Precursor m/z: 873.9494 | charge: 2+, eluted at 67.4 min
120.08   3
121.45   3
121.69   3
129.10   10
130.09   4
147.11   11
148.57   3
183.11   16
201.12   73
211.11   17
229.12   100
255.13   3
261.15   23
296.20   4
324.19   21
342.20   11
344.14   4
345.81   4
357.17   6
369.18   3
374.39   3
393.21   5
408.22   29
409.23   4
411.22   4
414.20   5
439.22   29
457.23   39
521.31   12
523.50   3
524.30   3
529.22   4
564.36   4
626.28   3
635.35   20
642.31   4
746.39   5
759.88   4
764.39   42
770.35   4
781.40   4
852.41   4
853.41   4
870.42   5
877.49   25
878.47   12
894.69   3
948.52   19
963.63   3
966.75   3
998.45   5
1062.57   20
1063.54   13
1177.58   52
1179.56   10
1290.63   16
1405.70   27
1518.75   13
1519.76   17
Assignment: EVLDIDNAIENIFNK (0.99)
Mods: none; Calculated monoisotopic mass: 1745.8836 Da; Error: +0.4 ppm; Matched intensity: 81%; Backbone bonds with an ion: 13 of 14; Species: Bacillus subtilis
Assigned peaks:
147.11 y1
261.15 y2
408.22 y3
521.31 y4
635.35 y5
764.39 y6
877.49 y7
948.52 y8
1062.57 y9
1177.58 y10
1405.70 y12
1518.75 y13
229.12 b2
342.20 b3
457.23 b4
870.42 b8
129.10 y1-H2O
130.09 y1-NH3
746.39 y6-H2O
211.11 b2-H2O
324.19 b3-H2O
439.22 b4-H2O
852.41 b8-H2O
853.41 b8-NH3
201.12 a2
344.14 internal DID
357.17 internal IEN
414.20 internal IDNA
120.08 immonium F
1519.76 y13 iso1

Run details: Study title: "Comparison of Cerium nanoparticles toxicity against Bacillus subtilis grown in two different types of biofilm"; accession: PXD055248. The biological source of the sample is Bacillus subtilis. Experimental condition: strain: NCIB3610. The protease used was trypsin. The peptides were measured on Q Exactive.